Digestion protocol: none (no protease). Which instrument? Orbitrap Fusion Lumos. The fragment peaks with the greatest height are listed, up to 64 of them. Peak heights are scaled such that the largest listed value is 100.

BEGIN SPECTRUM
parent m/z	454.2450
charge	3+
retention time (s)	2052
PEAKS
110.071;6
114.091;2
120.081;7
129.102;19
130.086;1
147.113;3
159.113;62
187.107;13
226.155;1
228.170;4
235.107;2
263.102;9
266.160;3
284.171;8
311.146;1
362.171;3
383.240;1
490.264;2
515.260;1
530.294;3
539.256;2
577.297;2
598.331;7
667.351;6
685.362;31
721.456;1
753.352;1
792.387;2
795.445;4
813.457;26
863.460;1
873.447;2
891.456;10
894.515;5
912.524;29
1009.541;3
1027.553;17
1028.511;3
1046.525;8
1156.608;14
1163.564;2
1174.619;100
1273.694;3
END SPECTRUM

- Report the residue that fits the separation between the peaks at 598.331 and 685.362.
  The gap amounts to 87.031; the matching residue is serine (S) at residue mass 87.032.

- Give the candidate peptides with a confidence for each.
  SVFDVKSGSAVHK 99%

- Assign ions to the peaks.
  [(147.113, "y1 +K"), (284.171, "y2 +H"), (383.240, "y3 +V"), (598.331, "y6 +GSA"), (685.362, "y7 +S"), (813.457, "y8 +K"), (912.524, "y9 +V"), (1027.553, "y10 +D"), (1174.619, "y11 +F"), (1273.694, "y12 +V"), (187.107, "b2 +SV"), (129.102, "y1-H2O"), (130.086, "y1-NH3"), (266.160, "y2-H2O"), (667.351, "y7-H2O"), (795.445, "y8-H2O"), (894.515, "y9-H2O"), (1009.541, "y10-H2O"), (1156.608, "y11-H2O"), (159.113, "a2"), (228.170, "int. VK"), (235.107, "int. FD-CO"), (263.102, "int. FD"), (362.171, "int. VFD"), (490.264, "int. FDVK"), (110.071, "immonium H"), (120.081, "immonium F")]

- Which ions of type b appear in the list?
  b2.

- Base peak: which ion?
  m/z 1174.619 is identified as y11, representing the last 11 residues (FDVKSGSAVHK), charge 1+.